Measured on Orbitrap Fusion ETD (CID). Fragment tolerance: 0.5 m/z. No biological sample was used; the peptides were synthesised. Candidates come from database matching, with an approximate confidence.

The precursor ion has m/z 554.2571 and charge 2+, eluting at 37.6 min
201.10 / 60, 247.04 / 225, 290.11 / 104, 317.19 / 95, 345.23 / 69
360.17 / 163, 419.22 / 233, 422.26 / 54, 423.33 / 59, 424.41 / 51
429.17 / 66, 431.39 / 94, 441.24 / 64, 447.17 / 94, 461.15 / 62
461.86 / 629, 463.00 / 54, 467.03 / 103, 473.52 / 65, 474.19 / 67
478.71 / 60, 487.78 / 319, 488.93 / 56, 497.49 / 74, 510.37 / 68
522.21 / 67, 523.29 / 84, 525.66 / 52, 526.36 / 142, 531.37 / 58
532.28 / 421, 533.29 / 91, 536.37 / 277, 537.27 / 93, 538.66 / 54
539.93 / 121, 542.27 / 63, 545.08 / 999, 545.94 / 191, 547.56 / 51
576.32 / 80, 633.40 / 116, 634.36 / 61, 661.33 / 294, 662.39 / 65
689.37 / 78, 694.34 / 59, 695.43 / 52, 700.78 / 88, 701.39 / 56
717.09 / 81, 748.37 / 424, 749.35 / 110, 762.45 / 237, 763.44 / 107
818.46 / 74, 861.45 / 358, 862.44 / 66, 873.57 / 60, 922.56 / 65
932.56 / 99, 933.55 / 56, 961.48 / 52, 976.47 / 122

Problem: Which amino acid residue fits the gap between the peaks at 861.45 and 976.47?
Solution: Delta = 115.02; match: aspartate (D) (residue mass 115.03).

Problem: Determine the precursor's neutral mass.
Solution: With 1.00728 as the proton mass, (m/z − 1.00728) × 2 = 1106.500 Da.

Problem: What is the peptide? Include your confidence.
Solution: MDLSELERD, probability 0.99

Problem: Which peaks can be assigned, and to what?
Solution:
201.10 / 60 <none>, 247.04 / 225 <b2>, 290.11 / 104 <y2>, 317.19 / 95 <none>, 345.23 / 69 <none>
360.17 / 163 <b3>, 419.22 / 233 <y3>, 422.26 / 54 <none>, 423.33 / 59 <none>, 424.41 / 51 <none>
429.17 / 66 <b4-H2O>, 431.39 / 94 <y7++>, 441.24 / 64 <none>, 447.17 / 94 <b4>, 461.15 / 62 <none>
461.86 / 629 <none>, 463.00 / 54 <none>, 467.03 / 103 <none>, 473.52 / 65 <none>, 474.19 / 67 <none>
478.71 / 60 <none>, 487.78 / 319 <b8++>, 488.93 / 56 <none>, 497.49 / 74 <none>, 510.37 / 68 <none>
522.21 / 67 <none>, 523.29 / 84 <none>, 525.66 / 52 <none>, 526.36 / 142 <none>, 531.37 / 58 <none>
532.28 / 421 <y4>, 533.29 / 91 <y4 M+1>, 536.37 / 277 <none>, 537.27 / 93 <none>, 538.66 / 54 <none>
539.93 / 121 <none>, 542.27 / 63 <none>, 545.08 / 999 <parent-H2O++>, 545.94 / 191 <none>, 547.56 / 51 <none>
576.32 / 80 <b5>, 633.40 / 116 <none>, 634.36 / 61 <none>, 661.33 / 294 <y5>, 662.39 / 65 <y5 M+1>
689.37 / 78 <b6>, 694.34 / 59 <none>, 695.43 / 52 <none>, 700.78 / 88 <none>, 701.39 / 56 <none>
717.09 / 81 <none>, 748.37 / 424 <y6>, 749.35 / 110 <y6 M+1>, 762.45 / 237 <none>, 763.44 / 107 <none>
818.46 / 74 <b7>, 861.45 / 358 <y7>, 862.44 / 66 <y7 M+1>, 873.57 / 60 <none>, 922.56 / 65 <none>
932.56 / 99 <none>, 933.55 / 56 <none>, 961.48 / 52 <none>, 976.47 / 122 <y8>

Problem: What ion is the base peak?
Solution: The peak at m/z 545.08 belongs to parent-H2O++, i.e. the whole peptide after loss of water.

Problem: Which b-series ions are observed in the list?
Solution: b2, b3, b4, b5, b6, b7 and b8.

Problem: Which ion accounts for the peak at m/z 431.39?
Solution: The annotation at m/z 431.39 is y7++, which stands for the last 7 residues (LSELERD), charge 2+.